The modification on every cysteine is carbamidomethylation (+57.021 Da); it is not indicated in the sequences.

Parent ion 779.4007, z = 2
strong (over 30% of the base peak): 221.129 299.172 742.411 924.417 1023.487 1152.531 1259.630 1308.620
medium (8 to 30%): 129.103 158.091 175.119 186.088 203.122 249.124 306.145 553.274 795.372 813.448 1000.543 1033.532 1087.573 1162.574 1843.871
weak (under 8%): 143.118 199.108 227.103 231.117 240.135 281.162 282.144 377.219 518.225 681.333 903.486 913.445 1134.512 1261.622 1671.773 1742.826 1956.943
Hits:
1. NALPEGYAPAQVAEK (confident)
Modifications: none | Molecular formula: C69H108N18O23 | Calculated monoisotopic mass: 1556.7835 Da | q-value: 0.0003 | Residues whose order the peaks leave open: N1-A2, G6-Y7, A10-K15
Matched peaks: 129.103 (y1-H2O), 158.091 (a2), 186.088 (b2), 240.135 (internal APA), 281.162 (b3-H2O), 282.144 (b3-NH3), 299.172 (b3), 518.225 (internal PEGYA), 742.411 (y7), 813.448 (y8), 913.445 (b9), 1033.532 (y10), 1162.574 (y11), 1259.630 (y12)

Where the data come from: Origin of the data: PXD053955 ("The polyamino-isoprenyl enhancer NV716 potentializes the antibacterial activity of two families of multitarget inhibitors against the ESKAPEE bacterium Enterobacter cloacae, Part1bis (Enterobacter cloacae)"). The sample under study is from Enterobacter cloacae. The sample: strain: ATCC 23355; material: cell lysate; extract: streptavidin enrichment of click-labelled proteins. The protein sample was treated with trypsin for digestion. Which instrument? Q Exactive Plus. Processing: isotope clusters collapsed and converted to charge 1; other peaks left as measured.